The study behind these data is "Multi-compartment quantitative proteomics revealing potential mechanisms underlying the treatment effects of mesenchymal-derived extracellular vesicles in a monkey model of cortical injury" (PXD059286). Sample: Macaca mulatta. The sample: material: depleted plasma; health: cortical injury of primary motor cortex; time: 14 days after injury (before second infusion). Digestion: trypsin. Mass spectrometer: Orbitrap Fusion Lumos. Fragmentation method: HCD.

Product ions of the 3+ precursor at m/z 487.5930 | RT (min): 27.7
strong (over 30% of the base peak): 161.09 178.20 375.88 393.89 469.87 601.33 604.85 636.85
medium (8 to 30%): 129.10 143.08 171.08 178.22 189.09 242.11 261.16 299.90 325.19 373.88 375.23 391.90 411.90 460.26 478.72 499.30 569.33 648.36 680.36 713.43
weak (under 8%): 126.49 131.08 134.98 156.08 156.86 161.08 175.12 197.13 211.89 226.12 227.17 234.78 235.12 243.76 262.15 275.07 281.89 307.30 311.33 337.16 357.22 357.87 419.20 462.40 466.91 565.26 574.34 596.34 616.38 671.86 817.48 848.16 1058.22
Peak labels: 161.09 = a2; 171.08 = b2-H2O; 175.12 = y1; 189.09 = b2; 242.11 = b3-H2O; 262.15 = y2; 357.22 = y6++; 375.23 = y3; 478.72 = b9-NH3++; 499.30 = y8++; 569.33 = y10-CH4SO++; 601.33 = y10++; 604.85 = y11-CH4SO++; 616.38 = y5; 636.85 = y11++; 648.36 = y12-CH4SO++; 680.36 = y12++; 713.43 = y6
Best candidate: TSAGM[Oxidation]RQPQLISR 99%
PTMs: oxidation on M5; Chemical formula: C59H105N21O20S; Mass error: +0.4 ppm; Backbone bonds with an ion: 9 of 12; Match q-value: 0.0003; Observed mass: 1459.757 Da; Order taken from the database: G4-M5, R6-Q7, Q9-L10